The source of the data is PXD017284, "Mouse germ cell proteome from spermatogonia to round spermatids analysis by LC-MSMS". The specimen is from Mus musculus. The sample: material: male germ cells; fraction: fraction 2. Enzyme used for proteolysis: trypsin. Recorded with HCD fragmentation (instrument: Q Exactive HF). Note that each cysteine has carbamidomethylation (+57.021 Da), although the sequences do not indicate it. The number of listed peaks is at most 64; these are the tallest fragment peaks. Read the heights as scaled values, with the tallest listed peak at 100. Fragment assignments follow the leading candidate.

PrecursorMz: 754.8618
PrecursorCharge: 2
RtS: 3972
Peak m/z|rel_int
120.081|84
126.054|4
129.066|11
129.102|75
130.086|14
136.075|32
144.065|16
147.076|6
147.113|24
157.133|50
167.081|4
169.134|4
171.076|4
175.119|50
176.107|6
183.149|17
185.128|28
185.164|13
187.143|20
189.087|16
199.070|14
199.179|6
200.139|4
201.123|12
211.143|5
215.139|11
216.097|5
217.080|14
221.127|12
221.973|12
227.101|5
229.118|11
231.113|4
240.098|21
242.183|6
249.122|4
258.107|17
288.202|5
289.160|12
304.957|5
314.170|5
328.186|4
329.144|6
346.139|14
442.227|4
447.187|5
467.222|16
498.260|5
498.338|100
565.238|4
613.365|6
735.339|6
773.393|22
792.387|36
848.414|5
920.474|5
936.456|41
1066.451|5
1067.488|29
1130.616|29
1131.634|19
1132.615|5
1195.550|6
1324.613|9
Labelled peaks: y4 at 498.338, a2 at 157.133, y1 at 175.119, y7 at 936.456, immonium Y at 136.075, y8 at 1067.488, b2 at 185.128, y6 at 773.393, y9 at 1195.550, y5 at 613.365, y2 at 288.202, b3 at 314.170, b4 at 442.227
Best match: AIEQMYCDPLLR (confidence 99%)
PTMs: only the fixed ones
Molecular formula: C65H105N17O20S2
Monoisotopic mass: 1507.7163 Da
Error: -4.8 ppm
Share of listed intensity explained: 36%
Bond coverage: 9 of 11
Species: Mus musculus